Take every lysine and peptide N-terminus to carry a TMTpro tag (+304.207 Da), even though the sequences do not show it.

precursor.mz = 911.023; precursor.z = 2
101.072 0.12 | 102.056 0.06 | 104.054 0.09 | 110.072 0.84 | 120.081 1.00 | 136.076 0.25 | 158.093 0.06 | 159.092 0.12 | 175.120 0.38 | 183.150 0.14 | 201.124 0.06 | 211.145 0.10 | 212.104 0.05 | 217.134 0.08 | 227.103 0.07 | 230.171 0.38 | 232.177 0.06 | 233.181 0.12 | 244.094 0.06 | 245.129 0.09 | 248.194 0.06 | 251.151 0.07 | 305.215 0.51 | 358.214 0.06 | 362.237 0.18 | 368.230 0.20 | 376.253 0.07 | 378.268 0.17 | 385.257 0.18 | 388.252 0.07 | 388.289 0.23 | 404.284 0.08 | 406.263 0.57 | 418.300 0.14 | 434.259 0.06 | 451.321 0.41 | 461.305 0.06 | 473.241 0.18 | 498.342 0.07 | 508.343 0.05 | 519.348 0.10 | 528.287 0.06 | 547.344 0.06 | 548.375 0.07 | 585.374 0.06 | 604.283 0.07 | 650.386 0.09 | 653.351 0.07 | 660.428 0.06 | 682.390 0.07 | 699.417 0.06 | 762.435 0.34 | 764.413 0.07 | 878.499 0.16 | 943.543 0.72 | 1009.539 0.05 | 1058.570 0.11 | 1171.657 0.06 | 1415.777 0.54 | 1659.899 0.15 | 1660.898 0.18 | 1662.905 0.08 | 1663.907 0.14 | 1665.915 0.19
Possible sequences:
- TPFIDMLNSLPLR, 99%
PTMs: only the fixed ones
Chemical formula: C77[13C]7H138N18[15N]2O22S
Matched intensity: 53%
Protein match: Non-lysosomal glucosylceramidase (Gba2, Q69ZF3)
Measured neutral mass: 1820.031 Da
Stretches of unproven order: P2-F3, P11-L12
Matched peaks: {"104.054": "imm M", "120.081": "imm F", "158.093": "y1-NH3", "175.120": "y1", "183.150": "int. LP-CO", "201.124": "int. SL", "211.145": "int. LP", "217.134": "int. PF-CO", "245.129": "int. PF", "305.215": "tag ion", "358.214": "int. PFI", "368.230": "y3-NH3", "378.268": "a1", "385.257": "y3", "406.263": "b1", "473.241": "int. PFID", "498.342": "y4", "585.374": "y5", "604.283": "int. PFIDM", "650.386": "b3", "682.390": "y6-NH3", "699.417": "y6", "878.499": "b5", "943.543": "y8", "1009.539": "b6", "1058.570": "y9", "1171.657": "y10", "1415.777": "y12"}

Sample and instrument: This one is from Mus musculus. The proteins were cleaved with trypsin. Spectra were recorded on Orbitrap Exploris 480 using HCD fragmentation.